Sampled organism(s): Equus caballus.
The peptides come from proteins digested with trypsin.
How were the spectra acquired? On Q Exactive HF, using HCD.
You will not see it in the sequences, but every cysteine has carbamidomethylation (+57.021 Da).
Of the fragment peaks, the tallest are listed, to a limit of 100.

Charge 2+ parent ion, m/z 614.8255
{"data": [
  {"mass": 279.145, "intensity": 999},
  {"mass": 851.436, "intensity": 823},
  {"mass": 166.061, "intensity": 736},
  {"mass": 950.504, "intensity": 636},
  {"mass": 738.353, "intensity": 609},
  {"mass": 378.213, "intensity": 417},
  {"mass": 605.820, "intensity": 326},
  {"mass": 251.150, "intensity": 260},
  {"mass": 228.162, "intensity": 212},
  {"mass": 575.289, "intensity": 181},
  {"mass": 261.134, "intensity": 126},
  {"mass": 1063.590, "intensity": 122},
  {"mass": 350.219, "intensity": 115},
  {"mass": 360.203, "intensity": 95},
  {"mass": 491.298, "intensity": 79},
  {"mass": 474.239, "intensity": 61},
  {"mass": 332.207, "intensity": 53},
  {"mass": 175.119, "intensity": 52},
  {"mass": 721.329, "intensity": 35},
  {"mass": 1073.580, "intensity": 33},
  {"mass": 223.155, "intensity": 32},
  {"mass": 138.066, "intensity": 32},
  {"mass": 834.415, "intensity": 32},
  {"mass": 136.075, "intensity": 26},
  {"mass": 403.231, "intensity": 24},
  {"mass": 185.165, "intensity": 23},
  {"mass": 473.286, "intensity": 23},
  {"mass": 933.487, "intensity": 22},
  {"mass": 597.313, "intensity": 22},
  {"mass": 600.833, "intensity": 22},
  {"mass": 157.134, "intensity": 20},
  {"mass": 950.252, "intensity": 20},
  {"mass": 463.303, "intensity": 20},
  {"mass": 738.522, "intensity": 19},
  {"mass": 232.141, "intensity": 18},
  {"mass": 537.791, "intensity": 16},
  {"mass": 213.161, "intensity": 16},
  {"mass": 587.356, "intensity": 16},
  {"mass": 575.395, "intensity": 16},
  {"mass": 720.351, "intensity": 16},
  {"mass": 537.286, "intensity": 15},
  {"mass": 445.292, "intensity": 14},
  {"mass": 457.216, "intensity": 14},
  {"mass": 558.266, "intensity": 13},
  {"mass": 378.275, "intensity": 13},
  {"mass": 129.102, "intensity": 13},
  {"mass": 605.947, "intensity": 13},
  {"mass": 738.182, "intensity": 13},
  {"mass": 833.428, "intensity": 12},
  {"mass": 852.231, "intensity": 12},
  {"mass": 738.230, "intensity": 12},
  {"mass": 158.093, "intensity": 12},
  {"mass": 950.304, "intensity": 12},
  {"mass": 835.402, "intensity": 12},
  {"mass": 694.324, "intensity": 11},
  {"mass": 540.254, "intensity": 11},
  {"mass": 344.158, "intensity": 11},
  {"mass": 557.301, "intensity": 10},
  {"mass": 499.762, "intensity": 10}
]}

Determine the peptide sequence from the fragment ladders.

For the precursor at m/z 614.8255 in charge state 2+, the neutral mass is 1227.636 Da.

y ladder as read from the C-terminus, with water plus a proton (19.018) as the base:
y1 175.119: +156.101 = R
y2 232.141: +57.022 = G
y3 360.203: +128.062 = Q
y4 474.239: +114.036 = N
y5 575.289: +101.050 = T
y6 738.353: +163.064 = Y
y7 851.436: +113.083 = L/I
y8 950.504: +99.068 = V
y9 1063.590: +113.086 = L/I
Interval from the last y ion to the full peptide (MH+): 165.05 = H with the terminal +27.99

b series (read from the N-terminus; start 1.007, a proton):
b1 166.061: +165.054 = H with the terminal +27.99
b2 279.145: +113.084 = L/I
b3 378.213: +99.068 = V
b4 491.298: +113.085 = L/I

Match: [+27.9949]-HLVIYTNQGR, calculated mass 1227.636 Da. The masses do not tell L from I, so that choice is not read from the ladders.

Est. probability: 0.90
What each peak is:
m/z 279.145: b2
m/z 851.436: y7
m/z 166.061: b1
m/z 950.504: y8
m/z 738.353: y6
m/z 378.213: b3
m/z 605.820: parent-H2O++
m/z 251.150: a2
m/z 575.289: y5
m/z 261.134: b2-H2O
m/z 1063.590: y9
m/z 350.219: a3
m/z 360.203: y3
m/z 491.298: b4
m/z 474.239: y4
m/z 175.119: y1
m/z 721.329: y6-NH3
m/z 138.066: a1
m/z 834.415: y7-NH3
m/z 136.075: immonium Y
m/z 185.165: LV-CO internal
m/z 473.286: b4-H2O
m/z 933.487: y8-NH3
m/z 463.303: a4
m/z 232.141: y2
m/z 213.161: LV internal
m/z 457.216: y4-NH3
m/z 558.266: y5-NH3
m/z 833.428: y7-H2O
m/z 158.093: y1-NH3
m/z 344.158: TNQ internal